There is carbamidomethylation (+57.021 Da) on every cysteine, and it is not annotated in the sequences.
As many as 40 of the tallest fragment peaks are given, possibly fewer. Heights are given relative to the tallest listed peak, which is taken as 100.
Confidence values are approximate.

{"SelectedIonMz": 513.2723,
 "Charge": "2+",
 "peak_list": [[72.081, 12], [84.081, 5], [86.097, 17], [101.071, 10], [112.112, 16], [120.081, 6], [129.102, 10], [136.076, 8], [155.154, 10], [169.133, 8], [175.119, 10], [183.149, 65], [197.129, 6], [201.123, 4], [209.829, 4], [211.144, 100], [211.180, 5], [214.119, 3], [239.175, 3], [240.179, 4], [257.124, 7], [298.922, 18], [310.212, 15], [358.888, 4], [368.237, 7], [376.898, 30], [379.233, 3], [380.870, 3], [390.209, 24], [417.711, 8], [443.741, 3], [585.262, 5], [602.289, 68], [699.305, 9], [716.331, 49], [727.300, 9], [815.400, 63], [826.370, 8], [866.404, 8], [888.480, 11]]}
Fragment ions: 175.119: y1, 390.209: y3, 602.289: y5, 716.331: y6, 815.400: y7, 211.144: b2, 310.212: b3, 585.262: y5-NH3, 699.305: y6-NH3, 112.112: a1, 183.149: a2, 214.119: internal-VN, 72.081: immonium V, 86.097: immonium L/I
Best candidate: [Delta:H(2)C(2)]-LAVNPDTNR, low, 45%; alternatively [Delta:H(2)C(2)]-IAVNPDTNR, low, 45%
Mass alone cannot separate the I and L versions.
Observed mass: 1024.530 Da

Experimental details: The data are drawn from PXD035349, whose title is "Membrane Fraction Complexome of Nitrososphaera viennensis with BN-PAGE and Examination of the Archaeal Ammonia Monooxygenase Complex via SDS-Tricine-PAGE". The analysed material came from Nitrososphaera viennensis EN76. Sample details: strain: EN76; material: membrane fraction; medium: freshwater medium with ammonium chloride and pyruvate; setting: continuous bioreactor culture; extract: n-dodecyl-beta-D-maltoside solubilised membrane proteins, gel bands. Peptides were produced with trypsin as the protease. MS/MS acquired on Q Exactive HF. Where isotope peaks gave a fragment's charge, it was converted to its singly charged m/z.